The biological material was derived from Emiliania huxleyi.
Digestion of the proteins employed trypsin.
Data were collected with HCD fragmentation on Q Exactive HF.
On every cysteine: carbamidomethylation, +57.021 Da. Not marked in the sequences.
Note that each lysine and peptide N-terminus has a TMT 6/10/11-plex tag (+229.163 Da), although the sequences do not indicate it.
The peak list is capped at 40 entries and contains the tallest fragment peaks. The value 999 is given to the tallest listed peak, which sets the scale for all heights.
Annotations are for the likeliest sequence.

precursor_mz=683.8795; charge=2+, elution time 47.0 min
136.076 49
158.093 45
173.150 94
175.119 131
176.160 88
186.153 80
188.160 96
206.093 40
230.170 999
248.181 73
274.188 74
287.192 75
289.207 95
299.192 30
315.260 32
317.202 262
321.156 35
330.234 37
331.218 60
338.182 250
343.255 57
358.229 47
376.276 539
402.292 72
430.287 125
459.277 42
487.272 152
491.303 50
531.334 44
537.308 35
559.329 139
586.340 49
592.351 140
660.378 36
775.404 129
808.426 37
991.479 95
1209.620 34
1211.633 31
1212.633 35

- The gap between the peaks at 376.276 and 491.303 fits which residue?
  The gap amounts to 115.027; the matching residue is aspartate (D) at residue mass 115.027.

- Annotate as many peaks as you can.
  230.17 = cleaved tag; 289.21 = a1; 317.20 = b1; 376.28 = y1; 402.29 = a2; 430.29 = b2; 491.30 = y2; 531.33 = a3; 559.33 = b3; 592.35 = y3; 660.38 = b4; 775.40 = b5; 808.43 = y5; 991.48 = b7

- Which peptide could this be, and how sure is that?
  #1 SLETDTDK - almost certain, 99%

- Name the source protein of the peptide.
  peptidylprolyl isomerase (EHUX00137_LOCUS21022, A0A7S3SHL9), residues 49 to 56 (other genes whose proteins hold it: 1).

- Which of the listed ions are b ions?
  b1, b2, b3, b4, b5 and b7.

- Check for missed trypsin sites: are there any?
  No site was missed.